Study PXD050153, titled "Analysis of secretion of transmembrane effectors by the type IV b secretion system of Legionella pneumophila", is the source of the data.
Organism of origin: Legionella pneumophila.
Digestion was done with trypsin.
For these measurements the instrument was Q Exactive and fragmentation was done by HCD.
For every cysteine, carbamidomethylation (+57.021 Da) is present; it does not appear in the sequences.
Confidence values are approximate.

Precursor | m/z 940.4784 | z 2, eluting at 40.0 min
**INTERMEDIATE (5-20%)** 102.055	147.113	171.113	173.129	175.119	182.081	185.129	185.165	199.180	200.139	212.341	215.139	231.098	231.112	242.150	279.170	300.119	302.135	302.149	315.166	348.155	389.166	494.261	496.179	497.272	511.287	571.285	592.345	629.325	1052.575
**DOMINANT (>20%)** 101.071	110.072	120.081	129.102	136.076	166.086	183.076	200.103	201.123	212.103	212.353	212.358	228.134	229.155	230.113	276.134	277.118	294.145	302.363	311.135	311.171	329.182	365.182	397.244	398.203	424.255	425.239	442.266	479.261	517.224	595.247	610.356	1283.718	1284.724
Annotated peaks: 166.09 [y1 +F], 294.15 [y2 +Q], 365.18 [y3 +A], 230.11 [b2 +QT], 329.18 [b3 +V], 442.27 [b4 +I], 276.13 [y2-H2O], 277.12 [y2-NH3], 348.16 [y3-NH3], 212.10 [b2-H2O], 311.17 [b3-H2O], 424.26 [b4-H2O], 425.24 [b4-NH3], 511.29 [b5-H2O], 610.36 [b6-H2O], 1052.58 [b10-H2O], 101.07 [a1], 302.14 [internal TEA], 315.17 [internal SVQ], 389.17 [internal STEA], 102.06 [imm. E], 120.08 [imm. F]
Best hit: QTVISVQNSLQSTEAQF
Probability: 90%
Monoisotopic mass: 1878.9323 Da; Error: +5.3 ppm; Bonds covered: 6 of 16; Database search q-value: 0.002; Residues whose order the peaks leave open: Q1-T2, S5-E14